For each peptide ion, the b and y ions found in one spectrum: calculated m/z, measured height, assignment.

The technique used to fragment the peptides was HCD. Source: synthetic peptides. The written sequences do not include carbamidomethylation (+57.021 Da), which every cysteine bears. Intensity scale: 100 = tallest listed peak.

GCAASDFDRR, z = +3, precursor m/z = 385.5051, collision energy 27
166.114 11 y2^2+
175.119 9 y1
218.059 11 b2
289.096 2 b3
297.161 17 y4^2+
331.220 10 y2
354.675 2 y5^2+
398.191 12 y6^2+
433.709 33 y7^2+
469.228 100 y8^2+

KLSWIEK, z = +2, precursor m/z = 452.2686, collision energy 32
147.113 32 y1
242.186 10 b2
276.155 33 y2
329.218 4 b3
389.239 25 y3
515.298 10 b4
575.319 15 y4
628.382 11 b5
662.351 100 y5
757.424 12 b6
775.435 95 y6

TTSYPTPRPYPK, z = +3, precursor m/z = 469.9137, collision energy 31
147.113 3 y1
203.103 18 b2
244.166 15 y2
379.221 6 y6^2+
429.745 4 y7^2+
478.272 100 y8^2+
504.282 2 y4
559.803 22 y9^2+
603.319 17 y10^2+
653.843 6 y11^2+
757.436 36 y6
858.483 11 y7
955.536 55 y8

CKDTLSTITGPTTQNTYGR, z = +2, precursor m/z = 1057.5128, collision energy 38
175.119 9 y1
289.133 38 b2
395.204 8 y3
404.160 44 b3
505.208 24 b4
610.294 10 y5
618.292 7 b5
839.401 7 y7
1037.501 36 y9
1094.522 77 y10
1195.570 100 y11
1308.654 25 y12
1409.702 31 y13
1496.734 42 y14

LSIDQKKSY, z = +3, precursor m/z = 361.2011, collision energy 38
182.081 67 y1
199.108 6 y3^2+
201.123 100 b2
269.113 35 y2
384.698 16 y6^2+
397.208 88 y3
441.240 7 y7^2+
525.303 51 y4
653.362 17 y5
768.389 41 y6